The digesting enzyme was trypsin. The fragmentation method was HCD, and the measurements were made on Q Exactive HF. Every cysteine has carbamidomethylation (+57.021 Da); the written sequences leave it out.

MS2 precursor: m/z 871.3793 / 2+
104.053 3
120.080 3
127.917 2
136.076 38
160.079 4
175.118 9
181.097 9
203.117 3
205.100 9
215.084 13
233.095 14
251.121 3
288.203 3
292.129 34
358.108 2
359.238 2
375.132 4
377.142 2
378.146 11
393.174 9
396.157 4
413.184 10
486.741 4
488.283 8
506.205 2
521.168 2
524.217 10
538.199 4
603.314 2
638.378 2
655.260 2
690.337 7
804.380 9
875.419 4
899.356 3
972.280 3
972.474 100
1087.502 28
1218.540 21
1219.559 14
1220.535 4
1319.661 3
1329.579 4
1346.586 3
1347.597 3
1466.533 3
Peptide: MTYQMDPANSDEALR
P(correct): 0.99
PTMs: none | Elemental formula: C71H112N20O27S2 | Calculated monoisotopic mass: 1740.7447 Da | Precursor error: -0.4 ppm | Backbone bonds with an ion: 13 of 14 | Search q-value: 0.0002
Identified fragments: 972.474 y9 | 136.076 imm(Y) | 292.129 int YQ | 1087.502 y10 | 1218.540 y11 | 233.095 b2 | 215.084 b2-H2O | 378.146 b3-H2O | 524.217 b4 | 804.380 y7 | 393.174 int TYQ | 175.118 y1 | 205.100 a2 | 488.283 y4 | 690.337 y6 | 538.199 int YQMD | 875.419 y8 | 375.132 int QMD | 396.157 b3 | 486.741 y9++ | 1329.579 y12-NH3 | 1347.597 y12 13C | 288.203 y2 | 1346.586 y12 | 104.053 imm(M) | 655.260 b5 | 359.238 y3 | 603.314 y5 | 506.205 b4-H2O